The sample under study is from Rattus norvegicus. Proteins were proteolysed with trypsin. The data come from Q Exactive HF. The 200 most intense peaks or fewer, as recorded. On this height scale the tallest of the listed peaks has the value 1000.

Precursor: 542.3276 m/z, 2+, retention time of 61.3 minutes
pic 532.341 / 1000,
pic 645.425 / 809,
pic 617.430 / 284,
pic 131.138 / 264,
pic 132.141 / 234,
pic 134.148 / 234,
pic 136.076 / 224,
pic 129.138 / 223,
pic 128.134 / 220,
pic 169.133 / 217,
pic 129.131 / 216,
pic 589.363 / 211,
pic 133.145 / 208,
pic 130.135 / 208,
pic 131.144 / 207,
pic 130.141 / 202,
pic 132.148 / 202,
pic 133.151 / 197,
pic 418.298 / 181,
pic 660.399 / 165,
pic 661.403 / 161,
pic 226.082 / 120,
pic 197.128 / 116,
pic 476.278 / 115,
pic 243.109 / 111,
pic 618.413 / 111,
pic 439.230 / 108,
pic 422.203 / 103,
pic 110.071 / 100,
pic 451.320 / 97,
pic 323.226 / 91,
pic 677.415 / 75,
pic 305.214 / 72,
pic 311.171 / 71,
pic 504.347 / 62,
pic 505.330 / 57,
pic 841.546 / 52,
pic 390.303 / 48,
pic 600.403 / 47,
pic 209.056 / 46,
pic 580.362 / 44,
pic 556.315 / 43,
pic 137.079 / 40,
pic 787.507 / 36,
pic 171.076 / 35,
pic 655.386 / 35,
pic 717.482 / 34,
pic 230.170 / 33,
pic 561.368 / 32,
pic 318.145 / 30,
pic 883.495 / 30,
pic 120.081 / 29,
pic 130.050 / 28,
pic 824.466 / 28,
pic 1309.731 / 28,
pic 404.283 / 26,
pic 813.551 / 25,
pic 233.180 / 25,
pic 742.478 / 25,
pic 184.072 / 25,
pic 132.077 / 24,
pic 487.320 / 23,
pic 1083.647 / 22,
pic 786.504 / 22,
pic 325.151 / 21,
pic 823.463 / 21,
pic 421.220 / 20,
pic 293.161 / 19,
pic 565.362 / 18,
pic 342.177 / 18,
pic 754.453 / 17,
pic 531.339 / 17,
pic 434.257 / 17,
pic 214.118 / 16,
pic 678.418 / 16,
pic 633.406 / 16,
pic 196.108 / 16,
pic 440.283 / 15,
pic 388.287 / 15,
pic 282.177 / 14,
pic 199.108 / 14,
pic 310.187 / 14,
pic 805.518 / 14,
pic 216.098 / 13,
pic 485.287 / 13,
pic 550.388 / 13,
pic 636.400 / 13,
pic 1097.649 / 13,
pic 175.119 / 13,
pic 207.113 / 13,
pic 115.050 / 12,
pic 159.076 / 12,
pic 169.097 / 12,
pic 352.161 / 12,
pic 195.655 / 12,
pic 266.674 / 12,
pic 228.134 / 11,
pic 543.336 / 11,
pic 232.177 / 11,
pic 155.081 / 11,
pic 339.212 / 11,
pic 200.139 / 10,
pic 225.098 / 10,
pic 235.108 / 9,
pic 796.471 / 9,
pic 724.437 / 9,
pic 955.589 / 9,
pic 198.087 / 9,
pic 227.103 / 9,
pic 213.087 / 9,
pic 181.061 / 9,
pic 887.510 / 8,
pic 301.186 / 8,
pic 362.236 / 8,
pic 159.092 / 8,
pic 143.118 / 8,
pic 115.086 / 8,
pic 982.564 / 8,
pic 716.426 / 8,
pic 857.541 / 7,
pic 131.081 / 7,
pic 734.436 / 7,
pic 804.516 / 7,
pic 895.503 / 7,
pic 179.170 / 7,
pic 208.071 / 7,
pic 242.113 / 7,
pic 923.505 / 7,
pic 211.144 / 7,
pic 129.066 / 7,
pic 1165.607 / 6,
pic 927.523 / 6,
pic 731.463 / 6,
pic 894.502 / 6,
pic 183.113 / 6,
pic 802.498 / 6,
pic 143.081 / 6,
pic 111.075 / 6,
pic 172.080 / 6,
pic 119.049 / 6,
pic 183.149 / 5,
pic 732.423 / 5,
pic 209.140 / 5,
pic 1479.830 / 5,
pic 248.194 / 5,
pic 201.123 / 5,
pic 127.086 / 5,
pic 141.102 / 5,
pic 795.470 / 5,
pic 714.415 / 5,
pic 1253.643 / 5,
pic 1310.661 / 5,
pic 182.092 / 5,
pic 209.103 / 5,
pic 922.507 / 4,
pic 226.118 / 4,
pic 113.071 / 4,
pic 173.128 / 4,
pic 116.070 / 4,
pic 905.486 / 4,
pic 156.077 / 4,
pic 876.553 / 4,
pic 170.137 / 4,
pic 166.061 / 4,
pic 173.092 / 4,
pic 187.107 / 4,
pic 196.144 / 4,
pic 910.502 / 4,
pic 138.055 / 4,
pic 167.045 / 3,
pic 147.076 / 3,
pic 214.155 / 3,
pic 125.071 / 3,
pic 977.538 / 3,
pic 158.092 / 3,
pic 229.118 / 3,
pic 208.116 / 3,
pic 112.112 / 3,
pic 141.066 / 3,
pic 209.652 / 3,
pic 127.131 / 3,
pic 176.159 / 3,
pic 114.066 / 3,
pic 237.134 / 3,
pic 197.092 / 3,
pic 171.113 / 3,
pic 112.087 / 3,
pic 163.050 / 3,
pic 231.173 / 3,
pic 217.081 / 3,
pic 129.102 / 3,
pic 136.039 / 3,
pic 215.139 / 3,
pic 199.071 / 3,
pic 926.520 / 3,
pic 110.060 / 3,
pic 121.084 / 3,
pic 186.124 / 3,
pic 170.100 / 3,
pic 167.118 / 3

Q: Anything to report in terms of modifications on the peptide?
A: Yes; a TMTpro tag on the N-terminus.

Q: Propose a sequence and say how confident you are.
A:
1. (tmtpro)-VQIPVSH, 0.95

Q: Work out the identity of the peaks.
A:
110.071,imm H
111.075,imm H isotope
127.131,tag reporter
128.134,tag reporter
129.131,tag reporter
129.138,tag reporter
130.135,tag reporter
130.141,tag reporter
131.138,tag reporter
131.144,tag reporter
132.141,tag reporter
132.148,tag reporter
133.145,tag reporter
133.151,tag reporter
134.148,tag reporter
156.077,y1
169.097,internal-VS-H2O
169.133,internal-PV-CO
170.100,internal-VS-H2O isotope
170.137,internal-PV-CO isotope
183.149,internal-IP-CO
187.107,internal-VS
197.128,internal-PV
211.144,internal-IP
225.098,y2-H2O
243.109,y2
305.214,cleaved tag
342.177,y3
404.283,b1
421.220,y4-H2O
439.230,y4
504.347,a2
532.341,b2
617.430,a3
645.425,b3
742.478,b4
813.551,a5
841.546,b5
1083.647,p

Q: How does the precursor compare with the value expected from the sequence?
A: With a calculated m/z of 542.3277, the error comes to -0.2 ppm.

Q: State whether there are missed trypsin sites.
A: None present.

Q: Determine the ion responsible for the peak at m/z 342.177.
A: The m/z 342.177 peak is y3, meaning the last 3 residues (VSH), charge 1+.